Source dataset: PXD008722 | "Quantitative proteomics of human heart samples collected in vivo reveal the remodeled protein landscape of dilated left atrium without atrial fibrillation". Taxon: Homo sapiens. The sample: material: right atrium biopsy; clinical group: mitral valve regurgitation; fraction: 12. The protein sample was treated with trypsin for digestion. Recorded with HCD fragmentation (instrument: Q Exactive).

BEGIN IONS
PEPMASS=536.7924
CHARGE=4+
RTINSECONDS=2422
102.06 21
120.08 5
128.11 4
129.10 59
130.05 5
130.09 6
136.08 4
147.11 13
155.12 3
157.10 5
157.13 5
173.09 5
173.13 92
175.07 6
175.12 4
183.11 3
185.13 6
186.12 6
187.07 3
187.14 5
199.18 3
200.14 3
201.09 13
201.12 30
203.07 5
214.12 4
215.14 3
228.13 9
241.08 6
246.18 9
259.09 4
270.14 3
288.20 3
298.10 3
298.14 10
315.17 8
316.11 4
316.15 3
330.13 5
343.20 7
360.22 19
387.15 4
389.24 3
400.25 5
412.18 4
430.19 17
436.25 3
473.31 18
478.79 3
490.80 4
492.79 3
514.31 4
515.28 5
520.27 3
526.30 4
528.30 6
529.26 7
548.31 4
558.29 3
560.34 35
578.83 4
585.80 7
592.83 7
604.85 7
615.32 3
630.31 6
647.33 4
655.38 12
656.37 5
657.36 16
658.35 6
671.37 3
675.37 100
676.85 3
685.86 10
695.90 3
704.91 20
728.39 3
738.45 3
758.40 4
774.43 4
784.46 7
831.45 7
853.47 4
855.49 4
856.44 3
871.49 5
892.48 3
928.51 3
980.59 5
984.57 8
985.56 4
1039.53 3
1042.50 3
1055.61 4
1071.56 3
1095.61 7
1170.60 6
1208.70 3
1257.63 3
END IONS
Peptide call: SIKADDKLIAEEGVDSLNVK
Match probability: 0.99
PTMs: none | Elemental formula: C92H158N24O34 | Calculated monoisotopic mass: 2143.1372 Da | Mass error: +1.5 ppm | Species: Homo sapiens | Neutral mass: 2143.140 Da | Residues whose order the peaks leave open: S1-I2, K3-A4
Assignments: 147.11 [y1], 246.18 [y2], 360.22 [y3], 473.31 [y4], 560.34 [y5], 675.37 [y6], 774.43 [y7], 831.45 [y8], 201.12 [b2], 400.25 [b4], 515.28 [b5], 630.31 [b6], 758.40 [b7], 871.49 [b8], 436.25 [b8++], 984.57 [b9], 492.79 [b9++], 1055.61 [b10], 528.30 [b10++], 592.83 [b11++], 657.36 [b12++], 685.86 [b13++], 129.10 [y1-H2O], 130.09 [y1-NH3], 343.20 [y3-NH3], 183.11 [b2-H2O], 853.47 [b8-H2O], 676.85 [b13-H2O++], 173.13 [a2], 157.10 [GV internal], 157.13 [IA-CO internal], 173.09 [AE-CO internal], 175.07 [DS-CO internal], 185.13 [IA internal], 186.12 [NV-CO internal], 187.07 [AD internal], 200.14 [KA internal], 201.09 [AE internal], 203.07 [DS internal], 214.12 [NV internal], 228.13 [LN internal], 241.08 [EE-H2O internal], 259.09 [EE internal], 298.10 [EEG-H2O internal], 298.14 [DSL-H2O internal], 315.17 [KAD internal], 316.11 [EEG internal], 316.15 [DSL internal], 330.13 [AEE internal], 387.15 [AEEG internal], 430.19 [KADD internal], 102.06 [E immonium]